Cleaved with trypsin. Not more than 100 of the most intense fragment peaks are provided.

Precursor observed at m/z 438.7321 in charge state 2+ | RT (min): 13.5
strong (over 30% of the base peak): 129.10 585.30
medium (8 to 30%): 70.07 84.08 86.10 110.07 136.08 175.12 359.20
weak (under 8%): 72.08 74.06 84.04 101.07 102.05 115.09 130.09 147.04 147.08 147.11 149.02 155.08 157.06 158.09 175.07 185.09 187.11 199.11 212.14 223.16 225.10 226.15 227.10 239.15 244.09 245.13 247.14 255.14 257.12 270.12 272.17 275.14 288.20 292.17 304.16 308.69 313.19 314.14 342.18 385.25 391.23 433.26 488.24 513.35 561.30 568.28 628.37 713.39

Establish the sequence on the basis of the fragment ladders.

For the precursor at m/z 438.7321 in charge state 2+, the neutral mass is 875.450 Da.

Beginning at water plus a proton (19.018), read the y ions from the C-terminus:
y1 175.12: +156.10 = R
y2 272.17: +97.05 = P
y3 359.20: +87.03 = S
y4 488.24: +129.04 = E
y5 585.30: +97.06 = P
y6 713.39: +128.09 = K
Interval from the last y ion to the full peptide (MH+): 163.07 = Y

The peptide assignment is YKPESPR, for which the calculated mass is 875.450 Da.

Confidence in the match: very strong, 99%
Peak labels:
175.12 → y1
272.17 → y2
359.20 → y3
488.24 → y4
585.30 → y5
713.39 → y6
292.17 → b2
158.09 → y1-NH3
255.14 → y2-NH3
342.18 → y3-NH3
568.28 → y5-NH3
275.14 → b2-NH3
314.14 → internal-PES
70.07 → immonium P
84.04 → immonium E-H2O
84.08 → immonium K-NH3
102.05 → immonium E
136.08 → immonium Y